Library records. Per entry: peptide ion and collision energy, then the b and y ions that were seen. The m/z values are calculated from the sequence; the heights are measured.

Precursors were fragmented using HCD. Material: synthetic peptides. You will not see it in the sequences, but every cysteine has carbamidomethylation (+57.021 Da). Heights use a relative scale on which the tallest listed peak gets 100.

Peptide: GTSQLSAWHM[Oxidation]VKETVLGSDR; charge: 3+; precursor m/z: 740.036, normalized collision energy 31
BEGIN PEAKS
866.428 <100> = y15²⁺
922.970 <48> = y16²⁺
787.393 <34> = y13²⁺
694.354 <29> = y12²⁺
434.199 <28> = y4
547.283 <26> = y5
876.442 <25> = y8
747.400 <23> = y7
175.119 <21> = y1
159.076 <19> = b2
1004.537 <19> = y9
1030.515 <18> = y18²⁺
822.912 <17> = y14²⁺
625.824 <14> = y11²⁺
1103.605 <11> = y10
374.167 <10> = b4
646.352 <10> = y6
986.999 <8> = y17²⁺
487.251 <7> = b5
502.772 <7> = y9²⁺
892.954 <7> = b16²⁺
1250.641 <7> = y11
377.178 <3> = y3
END PEAKS

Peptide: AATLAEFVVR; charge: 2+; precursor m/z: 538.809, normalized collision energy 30
BEGIN PEAKS
720.404 <100> = y6
649.367 <44> = y5
833.488 <30> = y7
244.129 <26> = b3
520.324 <20> = y4
934.536 <18> = y8
143.081 <11> = b2
357.213 <6> = b4
373.256 <6> = y3
175.119 <5> = y1
274.187 <5> = y2
417.248 <3> = y7²⁺
428.250 <2> = b5
325.187 <1> = y5²⁺
1005.573 <1> = y9
END PEAKS

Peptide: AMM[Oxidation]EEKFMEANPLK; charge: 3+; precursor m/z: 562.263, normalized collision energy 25
BEGIN PEAKS
741.852 <100> = y12²⁺
668.334 <18> = y11²⁺
671.372 <18> = y6
203.085 <15> = b2
542.330 <12> = y5
807.372 <9> = y13²⁺
357.250 <8> = y3
802.413 <8> = y7
147.113 <7> = y1
603.813 <6> = y10²⁺
883.369 <5> = b7
949.481 <5> = y8
350.120 <4> = b3
539.292 <4> = y9²⁺
401.710 <3> = y7²⁺
471.293 <3> = y4
608.205 <3> = b5
442.188 <2> = b7²⁺
479.163 <2> = b4
572.230 <2> = b9²⁺
664.770 <2> = b11²⁺
736.300 <2> = b6
475.244 <1> = y8²⁺
607.748 <1> = b10²⁺
1014.409 <1> = b8
END PEAKS

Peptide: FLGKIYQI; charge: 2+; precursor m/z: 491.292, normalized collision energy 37
BEGIN PEAKS
721.424 <100> = y6
132.102 <87> = y1
261.160 <80> = b2
722.424 <62> = b6
423.224 <42> = y3
559.360 <42> = b5
260.160 <38> = y2
446.276 <23> = b4
318.181 <21> = b3
834.508 <16> = y7
664.403 <15> = y5
END PEAKS

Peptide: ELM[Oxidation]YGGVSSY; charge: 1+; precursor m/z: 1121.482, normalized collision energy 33
BEGIN PEAKS
390.169 <100> = b3
667.276 <37> = b6
766.344 <20> = b7
243.134 <15> = b2
356.145 <15> = y3
182.081 <12> = y1
269.113 <12> = y2
610.254 <12> = b5
732.320 <12> = y7
553.233 <10> = b4
569.257 <5> = y6
END PEAKS